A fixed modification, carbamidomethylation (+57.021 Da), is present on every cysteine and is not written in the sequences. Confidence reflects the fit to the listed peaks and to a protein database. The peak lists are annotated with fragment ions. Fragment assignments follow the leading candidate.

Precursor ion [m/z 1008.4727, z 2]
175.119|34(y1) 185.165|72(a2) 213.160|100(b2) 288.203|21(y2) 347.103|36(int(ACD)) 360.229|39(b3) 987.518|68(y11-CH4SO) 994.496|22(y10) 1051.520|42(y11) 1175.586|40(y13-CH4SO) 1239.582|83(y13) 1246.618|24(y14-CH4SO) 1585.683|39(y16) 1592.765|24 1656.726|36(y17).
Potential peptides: {"IVFACDAGMGSSAM[+15.9949]GASVLR": 0.90}
Modifications: oxidation on M14
Formula: C83H138N24O28S3
Mass error: +1.7 ppm
Intensity explained: 96%
Backbone bonds with an ion: 8 of 19
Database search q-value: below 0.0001

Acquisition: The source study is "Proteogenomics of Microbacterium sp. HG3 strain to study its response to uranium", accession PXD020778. Material from Microbacterium sp. was analysed. Recorded for this sample: strain: HG3. Digestion enzyme: trypsin. Measured on Q Exactive HF.